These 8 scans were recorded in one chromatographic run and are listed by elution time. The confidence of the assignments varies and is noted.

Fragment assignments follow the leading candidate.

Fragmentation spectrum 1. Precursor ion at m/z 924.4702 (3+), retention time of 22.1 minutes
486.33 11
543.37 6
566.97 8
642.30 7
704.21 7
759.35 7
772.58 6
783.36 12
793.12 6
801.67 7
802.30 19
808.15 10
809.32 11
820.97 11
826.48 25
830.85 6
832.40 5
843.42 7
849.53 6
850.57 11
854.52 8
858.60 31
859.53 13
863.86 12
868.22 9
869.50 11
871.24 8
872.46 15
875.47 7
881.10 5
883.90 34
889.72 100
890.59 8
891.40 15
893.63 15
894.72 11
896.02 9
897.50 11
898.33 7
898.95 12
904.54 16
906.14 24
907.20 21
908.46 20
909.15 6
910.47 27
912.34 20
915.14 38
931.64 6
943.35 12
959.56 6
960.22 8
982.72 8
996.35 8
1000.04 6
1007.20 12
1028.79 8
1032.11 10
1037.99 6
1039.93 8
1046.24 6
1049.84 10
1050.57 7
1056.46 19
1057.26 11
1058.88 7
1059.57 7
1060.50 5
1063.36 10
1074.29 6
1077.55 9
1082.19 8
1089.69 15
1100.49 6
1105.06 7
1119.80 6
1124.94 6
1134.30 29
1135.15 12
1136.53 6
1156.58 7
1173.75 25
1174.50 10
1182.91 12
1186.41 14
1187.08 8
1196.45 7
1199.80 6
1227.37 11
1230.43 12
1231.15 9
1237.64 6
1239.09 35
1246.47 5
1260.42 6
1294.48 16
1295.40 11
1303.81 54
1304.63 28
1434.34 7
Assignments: {"b23++": 1303.81, "b16++": 915.14, "b22++": 1239.09, "b15++": 858.60, "b21-H2O++": 1173.75, "b16-H2O++": 906.14, "b14++": 802.30, "y9": 1056.46, "b8": 904.54, "b19++": 1089.69, "b21++": 1182.91, "y8": 943.35, "y9 iso1": 1057.26, "b18++": 1032.11, "y21++": 1199.80}
Likeliest peptide: LMETVVAC[Carbamidomethyl]DIIKN[Deamidated]NILYADSVLEF
Probability: 55%
Other candidates: LMETVVAC[Carbamidomethyl]DIIKNN[Deamidated]ILYADSVLEF [35%]
Source protein: Carbon monoxide dehydrogenase (acsE, A0A0U3EME7)
Protein positions: 238-261

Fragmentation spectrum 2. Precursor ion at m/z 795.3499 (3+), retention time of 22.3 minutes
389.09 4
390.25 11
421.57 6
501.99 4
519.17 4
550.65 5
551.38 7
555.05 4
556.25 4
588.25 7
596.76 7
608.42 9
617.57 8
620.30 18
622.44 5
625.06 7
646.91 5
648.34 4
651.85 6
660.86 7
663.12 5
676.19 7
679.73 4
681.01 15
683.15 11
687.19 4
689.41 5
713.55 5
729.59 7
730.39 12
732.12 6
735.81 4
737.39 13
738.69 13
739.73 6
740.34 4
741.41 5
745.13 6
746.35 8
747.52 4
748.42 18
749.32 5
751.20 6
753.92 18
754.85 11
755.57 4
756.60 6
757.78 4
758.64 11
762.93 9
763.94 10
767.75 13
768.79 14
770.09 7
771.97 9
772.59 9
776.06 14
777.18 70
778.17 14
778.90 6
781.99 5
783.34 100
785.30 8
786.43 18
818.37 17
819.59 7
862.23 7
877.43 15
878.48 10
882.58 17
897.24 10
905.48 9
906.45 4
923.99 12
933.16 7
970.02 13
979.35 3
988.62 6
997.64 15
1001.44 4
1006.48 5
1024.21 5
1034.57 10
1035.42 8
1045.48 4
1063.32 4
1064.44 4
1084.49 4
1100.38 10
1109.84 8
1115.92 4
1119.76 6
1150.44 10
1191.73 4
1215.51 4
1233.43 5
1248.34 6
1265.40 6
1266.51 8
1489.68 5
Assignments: {"y6": 748.42, "y5": 620.30, "b14++": 753.92, "b16++": 882.58, "b15++": 818.37, "y7": 877.43, "b18++": 997.64, "y17++": 970.02, "y6-H2O": 730.39, "b17-H2O++": 923.99, "y3": 390.25, "y12++": 683.15, "y7 iso1": 878.48, "y18++": 1034.57, "y10": 1150.44, "b11-H2O++": 608.42, "y16++": 905.48, "b11++": 617.57, "b12++": 660.86, "b17++": 933.16, "y11": 1265.40, "y6 iso1": 749.32, "y8": 1006.48, "b11": 1233.43, "b13++": 689.41, "y4": 519.17, "b9-H2O": 1001.44}
Likeliest peptide: ESVEESEKTVDSGEEQTENEK with an M+1 precursor
Probability: 99%
Mods: none
Theoretical neutral mass: 2382.0194 Da
Intensity explained: 30%
Bonds covered: 13 of 20
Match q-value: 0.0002
Source protein: Ion-translocating oxidoreductase complex subunit B (rnfB, A0AAC9QY06)
Protein positions: 316-336

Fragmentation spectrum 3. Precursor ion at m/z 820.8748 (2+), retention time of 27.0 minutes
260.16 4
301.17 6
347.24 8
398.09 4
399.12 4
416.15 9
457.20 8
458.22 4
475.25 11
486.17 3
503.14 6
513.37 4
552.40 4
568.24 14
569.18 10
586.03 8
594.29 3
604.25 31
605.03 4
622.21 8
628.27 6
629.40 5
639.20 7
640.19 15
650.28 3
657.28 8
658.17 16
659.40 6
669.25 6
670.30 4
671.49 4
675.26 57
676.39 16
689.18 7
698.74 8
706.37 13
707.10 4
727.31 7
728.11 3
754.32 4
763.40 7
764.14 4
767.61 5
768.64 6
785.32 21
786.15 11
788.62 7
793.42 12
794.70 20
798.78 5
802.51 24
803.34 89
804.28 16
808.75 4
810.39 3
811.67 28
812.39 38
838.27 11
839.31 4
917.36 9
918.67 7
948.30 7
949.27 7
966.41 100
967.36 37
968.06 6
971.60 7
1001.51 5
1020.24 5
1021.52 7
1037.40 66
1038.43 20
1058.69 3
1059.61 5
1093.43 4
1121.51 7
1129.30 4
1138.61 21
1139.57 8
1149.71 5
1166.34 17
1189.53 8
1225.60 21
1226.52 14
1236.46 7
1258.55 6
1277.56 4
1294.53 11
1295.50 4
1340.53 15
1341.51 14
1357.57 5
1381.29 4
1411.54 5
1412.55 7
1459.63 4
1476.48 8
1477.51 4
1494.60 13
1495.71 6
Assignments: {"y8": 966.41, "y7": 803.34, "y9 or b10": 1037.40, "y6 or b7": 675.26, "y8 iso1": 967.36, "y5 or b6": 604.25, "parent-H2O++": 811.67, "y11": 1225.60, "y7-H2O": 785.32, "y10": 1138.61, "b11": 1166.34, "y7 iso1": 804.28, "b7-NH3 or y6-NH3": 658.17, "y12": 1340.53, "y11 iso1": 1226.52, "y12 iso1": 1341.51, "b14": 1494.60, "y13++": 706.37, "y7-H2O iso1": 786.15, "b12": 1294.53, "b8": 838.27, "y4": 475.25, "b4": 416.15, "b7-H2O or y6-H2O": 657.28, "y10 iso1": 1139.57, "b6-H2O": 586.03, "y3": 347.24, "y4-H2O": 457.20, "b14-H2O": 1476.48, "y10-NH3": 1121.51, "b14 iso1": 1495.71, "b3": 301.17, "b5": 503.14, "y13": 1411.54, "b8 iso1": 839.31, "b4-H2O": 398.09, "y2": 260.16, "b12-NH3": 1277.56, "b12 iso1": 1295.50, "b5-NH3": 486.17}
Likeliest peptide: NN[Deamidated]ADSTAYQAEQSLK
Probability: 60%
Other candidates: N[Deamidated]NADSTAYQAEQSLK [40%]
Source protein: Chaperone protein DnaK (dnaK, A0AAC9QTZ0)
Protein positions: 510-524

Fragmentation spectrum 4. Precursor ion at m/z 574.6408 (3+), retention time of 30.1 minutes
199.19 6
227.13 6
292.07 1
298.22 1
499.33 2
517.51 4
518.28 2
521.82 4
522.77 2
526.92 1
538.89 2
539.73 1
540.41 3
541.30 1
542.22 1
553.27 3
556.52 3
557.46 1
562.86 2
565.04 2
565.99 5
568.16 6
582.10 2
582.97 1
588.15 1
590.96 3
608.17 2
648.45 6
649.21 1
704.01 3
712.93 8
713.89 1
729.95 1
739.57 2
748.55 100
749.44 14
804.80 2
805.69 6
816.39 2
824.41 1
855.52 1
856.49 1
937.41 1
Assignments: {"y13++": 748.55, "y12++": 712.93, "a2": 199.19, "y11++": 648.45, "b2": 227.13, "y12-H2O++": 704.01, "y10++": 590.96, "y14++": 804.80}
Likeliest peptide: LLAEN[Deamidated]QHVLDELQAK
Probability: 80%
Other candidates: LLAENQ[Deamidated]HVLDELQAK [15%]
Source protein: Peptidoglycan DD-metalloendopeptidase family protein (B2M23_18130, A0AAC9W4N0)
Protein positions: 207-221

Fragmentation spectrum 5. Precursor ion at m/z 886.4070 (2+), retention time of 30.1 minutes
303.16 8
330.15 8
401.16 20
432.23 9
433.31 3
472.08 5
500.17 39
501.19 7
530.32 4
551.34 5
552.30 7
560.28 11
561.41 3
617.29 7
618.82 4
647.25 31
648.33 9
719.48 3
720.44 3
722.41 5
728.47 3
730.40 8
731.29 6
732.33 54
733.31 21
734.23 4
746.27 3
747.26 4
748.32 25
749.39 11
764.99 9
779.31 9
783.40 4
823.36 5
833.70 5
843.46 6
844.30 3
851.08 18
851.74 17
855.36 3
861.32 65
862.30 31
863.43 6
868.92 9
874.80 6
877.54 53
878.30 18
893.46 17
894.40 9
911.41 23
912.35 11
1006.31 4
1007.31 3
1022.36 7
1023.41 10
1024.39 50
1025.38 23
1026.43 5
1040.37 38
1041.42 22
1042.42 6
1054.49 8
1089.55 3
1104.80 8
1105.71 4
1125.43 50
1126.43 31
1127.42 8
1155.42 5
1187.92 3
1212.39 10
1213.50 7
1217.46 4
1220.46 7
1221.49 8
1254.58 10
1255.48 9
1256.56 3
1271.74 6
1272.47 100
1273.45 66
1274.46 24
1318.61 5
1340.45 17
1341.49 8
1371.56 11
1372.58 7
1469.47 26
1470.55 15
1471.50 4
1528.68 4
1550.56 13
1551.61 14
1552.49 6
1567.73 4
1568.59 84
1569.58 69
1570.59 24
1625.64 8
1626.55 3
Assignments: {"y11": 1272.47, "b14": 1568.59, "b14 iso1": 1569.58, "y11 iso1": 1273.45, "y8": 861.32, "y7": 732.33, "parent-H2O++": 877.54, "y9": 1024.39, "y10": 1125.43, "b5": 500.17, "b9": 1040.37, "y10 iso1": 1126.43, "b6": 647.25, "y8 iso1": 862.30, "b13": 1469.47, "b7": 748.32, "y9 iso1": 1025.38, "b8": 911.41, "b9 iso1": 1041.42, "y7 iso1": 733.31, "b4": 401.16, "b12": 1340.45, "b13 iso1": 1470.55, "b14-NH3": 1551.61, "b14-H2O": 1550.56, "b8 iso1": 912.35, "y5": 560.28, "b7 iso1": 749.39, "y12": 1371.56, "b11": 1212.39, "y11-H2O": 1254.58, "y14++": 779.31, "b6 iso1": 648.33, "y4": 432.23, "y3": 303.16, "b15": 1625.64, "b12 iso1": 1341.49, "b7-H2O": 730.40, "b3": 330.15, "b11 iso1": 1213.50, "b9-H2O": 1022.36, "b5 iso1": 501.19, "y6": 617.29, "y12 iso1": 1372.58, "b14-NH3 iso1": 1552.49, "b10": 1155.42, "y9-H2O": 1006.31, "b15 iso1": 1626.55, "y5 iso1": 561.41, "y4 iso1": 433.31}
Likeliest peptide: DVDAVFTYEN[Deamidated]GQEVGK
Probability: 99%
Mods: deamidation on N10
Theoretical neutral mass: 1770.7948 Da
Intensity explained: 77%
Bonds covered: 14 of 15
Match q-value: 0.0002

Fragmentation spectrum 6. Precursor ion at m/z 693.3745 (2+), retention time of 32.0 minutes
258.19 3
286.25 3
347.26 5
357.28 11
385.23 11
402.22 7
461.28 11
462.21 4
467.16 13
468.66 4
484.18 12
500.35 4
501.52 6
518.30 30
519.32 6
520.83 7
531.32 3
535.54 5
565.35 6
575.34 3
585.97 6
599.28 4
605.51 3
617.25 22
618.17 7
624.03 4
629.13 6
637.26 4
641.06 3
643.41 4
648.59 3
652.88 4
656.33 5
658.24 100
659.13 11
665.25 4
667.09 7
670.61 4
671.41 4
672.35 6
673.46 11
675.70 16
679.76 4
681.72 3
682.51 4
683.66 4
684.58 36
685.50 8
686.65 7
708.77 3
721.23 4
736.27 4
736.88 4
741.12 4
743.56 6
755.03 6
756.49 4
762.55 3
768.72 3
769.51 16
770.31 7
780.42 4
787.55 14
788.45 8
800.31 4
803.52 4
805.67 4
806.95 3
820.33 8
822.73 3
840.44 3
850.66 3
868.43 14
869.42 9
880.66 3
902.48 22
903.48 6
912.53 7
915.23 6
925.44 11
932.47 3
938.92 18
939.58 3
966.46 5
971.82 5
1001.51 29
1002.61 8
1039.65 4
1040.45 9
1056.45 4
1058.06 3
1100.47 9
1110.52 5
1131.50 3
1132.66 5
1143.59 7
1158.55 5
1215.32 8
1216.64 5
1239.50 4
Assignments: {"parent-H2O++": 684.58, "y5": 518.30, "y10": 1001.51, "y9": 902.48, "y6": 617.25, "b8 or y8-H2O": 769.51, "y8": 787.55, "b9": 868.43, "b5-NH3": 467.16, "b5": 484.18, "b10": 925.44, "y4": 461.28, "b4": 385.23, "b9 iso1": 869.42, "y11": 1100.47, "y10 iso1": 1002.61, "y8 iso1": 788.45, "y6 iso1": 618.17, "y9 iso1": 903.48, "y5 iso1": 519.32, "b7": 656.33, "b12": 1110.52, "y3": 347.26, "y4 iso1": 462.21, "b11": 1039.65, "b3": 286.25}
Likeliest peptide: N[Deamidated]GLVVDGIVGNATR
Probability: 98%
Mods: deamidation on N1
Theoretical neutral mass: 1384.7310 Da
Intensity explained: 40%
Bonds covered: 10 of 13
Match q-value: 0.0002
Source protein: N-acetylmuramoyl-L-alanine amidase (B2M23_20745, A0AAC9QYG7)
Protein positions: 312-325

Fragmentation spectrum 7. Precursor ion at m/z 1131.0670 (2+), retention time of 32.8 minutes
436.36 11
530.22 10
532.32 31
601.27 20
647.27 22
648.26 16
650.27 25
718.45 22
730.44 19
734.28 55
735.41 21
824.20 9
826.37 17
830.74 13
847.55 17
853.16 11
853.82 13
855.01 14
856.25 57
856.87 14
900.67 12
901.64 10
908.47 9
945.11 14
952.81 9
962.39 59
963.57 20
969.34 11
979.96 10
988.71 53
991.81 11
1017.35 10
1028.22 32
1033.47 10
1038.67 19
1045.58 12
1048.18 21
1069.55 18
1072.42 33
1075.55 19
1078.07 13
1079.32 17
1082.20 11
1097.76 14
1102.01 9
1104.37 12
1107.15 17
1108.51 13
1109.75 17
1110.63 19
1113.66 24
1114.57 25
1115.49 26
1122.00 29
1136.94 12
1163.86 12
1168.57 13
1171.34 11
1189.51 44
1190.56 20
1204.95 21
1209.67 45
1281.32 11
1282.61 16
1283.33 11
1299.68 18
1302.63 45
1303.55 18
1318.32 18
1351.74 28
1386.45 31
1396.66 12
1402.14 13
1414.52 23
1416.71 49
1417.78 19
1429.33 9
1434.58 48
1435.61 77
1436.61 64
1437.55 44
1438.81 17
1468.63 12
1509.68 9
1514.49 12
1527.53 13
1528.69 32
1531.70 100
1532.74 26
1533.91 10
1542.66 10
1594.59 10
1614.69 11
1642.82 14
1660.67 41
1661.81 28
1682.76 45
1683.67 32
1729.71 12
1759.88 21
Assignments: {"y14": 1531.70, "y9": 962.39, "y7": 734.28, "y18++": 988.71, "y12": 1302.63, "y11": 1189.51, "y15": 1660.67, "b10": 1072.42, "y5": 532.32, "parent-H2O++": 1122.00, "y15 iso1": 1661.81, "y14 iso1": 1532.74, "b13": 1414.52, "y6": 647.27, "y7 iso1": 735.41, "y16": 1759.88, "y11 iso1": 1190.56, "y9 iso1": 963.57, "b6": 601.27, "y10": 1075.55, "b12": 1299.68, "y12 iso1": 1303.55, "b8-H2O": 826.37, "b12-NH3": 1282.61, "y17++": 945.11, "b13-H2O": 1396.66, "b16": 1729.71, "b15": 1614.69, "b14-H2O": 1509.68}
Likeliest peptide: SVVSEVENN[Deamidated]LNLDLSDGQLSK
Probability: 70%
Other candidates: SVVSEVEN[Deamidated]NLNLDLSDGQLSK [30%]

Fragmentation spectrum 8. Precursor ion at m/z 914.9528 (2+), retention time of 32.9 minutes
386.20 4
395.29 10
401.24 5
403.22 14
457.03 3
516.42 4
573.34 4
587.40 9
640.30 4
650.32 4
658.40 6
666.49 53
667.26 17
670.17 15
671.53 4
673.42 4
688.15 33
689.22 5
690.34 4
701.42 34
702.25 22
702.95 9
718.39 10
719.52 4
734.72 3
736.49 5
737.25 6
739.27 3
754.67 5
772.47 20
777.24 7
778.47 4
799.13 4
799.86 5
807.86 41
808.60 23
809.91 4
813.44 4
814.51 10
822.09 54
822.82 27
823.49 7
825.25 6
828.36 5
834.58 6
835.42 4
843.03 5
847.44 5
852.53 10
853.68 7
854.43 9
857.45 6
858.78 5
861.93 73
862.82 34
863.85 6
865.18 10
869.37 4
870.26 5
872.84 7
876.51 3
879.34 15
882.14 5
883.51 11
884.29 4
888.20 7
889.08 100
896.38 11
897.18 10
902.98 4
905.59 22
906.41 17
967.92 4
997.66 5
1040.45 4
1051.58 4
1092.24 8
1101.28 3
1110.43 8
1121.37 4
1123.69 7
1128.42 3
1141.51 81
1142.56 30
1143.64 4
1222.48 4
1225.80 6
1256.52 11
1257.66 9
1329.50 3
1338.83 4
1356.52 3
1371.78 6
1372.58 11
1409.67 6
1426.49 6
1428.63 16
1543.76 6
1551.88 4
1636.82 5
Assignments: {"y10": 1141.51, "y15++": 807.86, "y6": 701.42, "b7": 688.15, "y10 iso1": 1142.56, "y14++": 772.47, "y13": 1428.63, "b7-H2O": 670.17, "y3": 403.22, "y11": 1256.52, "b9-H2O": 896.38, "y7": 814.51, "y5": 587.40, "y11 iso1": 1257.66, "b11-H2O": 1110.43, "y14": 1543.76, "b14": 1426.49, "b14-NH3": 1409.67, "b7 iso1": 689.22, "b4": 401.24, "b16-H2O": 1636.82, "y4": 516.42, "b6": 573.34, "y3-NH3": 386.20, "b11": 1128.42}
Likeliest peptide: LTAN[Deamidated]GDDPETINALLDR
Probability: 99%
Mods: deamidation on N4
Theoretical neutral mass: 1827.8850 Da
Intensity explained: 33%
Bonds covered: 10 of 16
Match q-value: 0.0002
Source protein: Putative competence-damage inducible protein (cinA, A0AAC9W4G7)
Protein positions: 220-236

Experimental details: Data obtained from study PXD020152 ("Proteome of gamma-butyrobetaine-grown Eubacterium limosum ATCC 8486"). The biological material was derived from Eubacterium limosum. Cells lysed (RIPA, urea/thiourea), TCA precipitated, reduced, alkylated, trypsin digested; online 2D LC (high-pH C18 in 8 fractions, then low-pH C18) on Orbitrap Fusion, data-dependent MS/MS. Recorded for this sample: strain: ATCC 8486; genome: CP019962.1; material: cells; treatment: gamma-butyrobetaine as growth substrate; dose: 50 mM; medium: defined anaerobic low salt medium. The sample was digested using trypsin. Acquisition was done on Orbitrap Fusion. MS2 resolution: low (0.5 m/z tolerance).